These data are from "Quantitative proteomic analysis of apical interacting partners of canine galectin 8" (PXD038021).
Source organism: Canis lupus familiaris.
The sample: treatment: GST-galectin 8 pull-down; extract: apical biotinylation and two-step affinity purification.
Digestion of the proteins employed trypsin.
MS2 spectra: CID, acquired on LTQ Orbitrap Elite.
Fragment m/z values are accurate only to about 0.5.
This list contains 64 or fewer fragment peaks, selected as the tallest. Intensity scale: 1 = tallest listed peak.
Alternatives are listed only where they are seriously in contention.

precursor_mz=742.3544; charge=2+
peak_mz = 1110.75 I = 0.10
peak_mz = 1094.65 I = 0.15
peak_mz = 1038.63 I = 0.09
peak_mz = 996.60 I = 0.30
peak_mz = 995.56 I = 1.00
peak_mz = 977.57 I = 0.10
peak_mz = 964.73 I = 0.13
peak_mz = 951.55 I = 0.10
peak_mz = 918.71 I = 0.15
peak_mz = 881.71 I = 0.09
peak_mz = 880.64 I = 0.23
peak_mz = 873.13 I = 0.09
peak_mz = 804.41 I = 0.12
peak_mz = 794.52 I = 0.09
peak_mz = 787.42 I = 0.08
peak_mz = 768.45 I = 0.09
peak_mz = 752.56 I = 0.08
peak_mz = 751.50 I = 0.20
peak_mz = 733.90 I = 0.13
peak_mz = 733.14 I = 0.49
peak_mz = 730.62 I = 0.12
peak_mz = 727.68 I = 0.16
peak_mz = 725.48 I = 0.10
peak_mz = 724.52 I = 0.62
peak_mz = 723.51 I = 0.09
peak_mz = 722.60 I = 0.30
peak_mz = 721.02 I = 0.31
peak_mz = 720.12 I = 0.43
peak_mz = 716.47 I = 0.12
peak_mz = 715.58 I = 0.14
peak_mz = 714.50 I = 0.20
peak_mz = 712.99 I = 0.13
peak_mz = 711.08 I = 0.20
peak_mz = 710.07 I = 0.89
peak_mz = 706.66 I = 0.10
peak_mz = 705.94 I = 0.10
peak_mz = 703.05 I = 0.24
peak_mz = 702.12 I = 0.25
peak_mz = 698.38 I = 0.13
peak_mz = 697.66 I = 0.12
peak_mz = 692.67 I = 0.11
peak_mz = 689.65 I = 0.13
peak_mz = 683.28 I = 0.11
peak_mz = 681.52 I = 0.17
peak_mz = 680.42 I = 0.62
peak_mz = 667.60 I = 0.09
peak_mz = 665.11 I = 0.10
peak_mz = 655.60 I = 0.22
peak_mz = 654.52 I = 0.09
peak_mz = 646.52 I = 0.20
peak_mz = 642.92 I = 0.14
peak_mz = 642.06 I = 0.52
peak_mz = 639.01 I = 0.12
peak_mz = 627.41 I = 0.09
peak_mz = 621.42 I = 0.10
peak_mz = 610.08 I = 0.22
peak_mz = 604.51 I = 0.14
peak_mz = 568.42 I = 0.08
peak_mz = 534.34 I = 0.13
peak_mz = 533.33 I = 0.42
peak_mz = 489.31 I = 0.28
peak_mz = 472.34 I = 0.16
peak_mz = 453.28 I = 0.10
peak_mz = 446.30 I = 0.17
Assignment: SSTNVDEAFSSLAR (99%)
Mods: none | Theoretical neutral mass: 1482.6951 Da | Matched intensity: 36% | Backbone bonds with an ion: 7 of 13 | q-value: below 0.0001 | Taxon: Canis lupus | Residues whose order the peaks leave open: S1-N4, S11-R14
Peak identities:
995.56 y9
680.42 y6
733.14 precursor-H2O++
533.33 y5
996.60 y9 M+1
489.31 b5
880.64 y8
751.50 y7
681.52 y6 M+1
446.30 y4
472.34 b5-NH3
1094.65 y10
534.34 y5 M+1
804.41 b8
951.55 b9
881.71 y8 M+1
752.56 y7 M+1